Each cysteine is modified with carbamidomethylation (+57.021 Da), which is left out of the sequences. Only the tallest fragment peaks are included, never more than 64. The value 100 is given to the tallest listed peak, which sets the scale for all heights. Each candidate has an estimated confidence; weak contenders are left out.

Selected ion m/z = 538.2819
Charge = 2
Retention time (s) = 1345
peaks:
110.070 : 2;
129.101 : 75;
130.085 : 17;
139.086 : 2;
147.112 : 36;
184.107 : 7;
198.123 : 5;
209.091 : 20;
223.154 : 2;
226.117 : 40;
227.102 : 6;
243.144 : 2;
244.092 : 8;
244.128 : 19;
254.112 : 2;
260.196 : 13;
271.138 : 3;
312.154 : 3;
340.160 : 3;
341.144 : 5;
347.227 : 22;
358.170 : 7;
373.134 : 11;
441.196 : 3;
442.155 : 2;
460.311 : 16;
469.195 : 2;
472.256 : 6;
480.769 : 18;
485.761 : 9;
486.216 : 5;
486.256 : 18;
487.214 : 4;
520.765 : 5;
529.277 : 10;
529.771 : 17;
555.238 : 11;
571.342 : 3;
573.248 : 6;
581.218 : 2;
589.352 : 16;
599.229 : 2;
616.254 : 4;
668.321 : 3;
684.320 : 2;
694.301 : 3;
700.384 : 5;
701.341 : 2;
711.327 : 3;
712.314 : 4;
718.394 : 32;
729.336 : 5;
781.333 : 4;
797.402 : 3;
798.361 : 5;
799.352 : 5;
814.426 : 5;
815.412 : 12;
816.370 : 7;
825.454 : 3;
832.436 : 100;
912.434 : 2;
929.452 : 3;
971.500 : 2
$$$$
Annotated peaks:
* 147.112 = y1 +K
* 260.196 = y2 +I
* 347.227 = y3 +S
* 460.311 = y4 +L
* 589.352 = y5 +E
* 718.394 = y6 +E
* 832.436 = y7 +N
* 480.769 = y8++ +K
* 244.128 = b2 +DK
* 358.170 = b3 +N
* 487.214 = b4 +E
* 616.254 = b5 +E
* 729.336 = b6 +L
* 816.370 = b7 +S
* 929.452 = b8 +I
* 129.101 = y1-H2O
* 130.085 = y1-NH3
* 571.342 = y5-H2O
* 700.384 = y6-H2O
* 814.426 = y7-H2O
* 815.412 = y7-NH3
* 472.256 = y8-NH3++
* 226.117 = b2-H2O
* 227.102 = b2-NH3
* 340.160 = b3-H2O
* 341.144 = b3-NH3
* 599.229 = b5-NH3
* 711.327 = b6-H2O
* 712.314 = b6-NH3
* 798.361 = b7-H2O
* 912.434 = b8-NH3
* 701.341 = a6
* 529.277 = parent-H2O++
* 529.771 = parent-NH3++
* 243.144 = internal KN
* 244.092 = internal NE
* 373.134 = internal NEE
* 486.216 = internal NEEL
Possible peptides:
1. DKNEELSIK	99%
Precursor mass error: -6.0 ppm | Share of listed intensity explained: 81% | Backbone bonds with an ion: 8 of 8 | Source protein: Methionyl-tRNA formyltransferase (fmt, A5FNN7) | Measured neutral mass: 1074.549 Da

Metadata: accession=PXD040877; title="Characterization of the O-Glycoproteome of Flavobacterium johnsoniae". The origin of the sample is Flavobacterium johnsoniae UW101. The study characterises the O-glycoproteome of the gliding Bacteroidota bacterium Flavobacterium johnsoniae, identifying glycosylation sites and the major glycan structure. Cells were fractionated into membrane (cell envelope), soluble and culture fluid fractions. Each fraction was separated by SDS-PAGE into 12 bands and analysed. Sample details: strain: UW101; material: soluble fraction; extract: SDS-PAGE gel bands, trypsin digest. Protease used: trypsin. The instrument used was Orbitrap Fusion Lumos.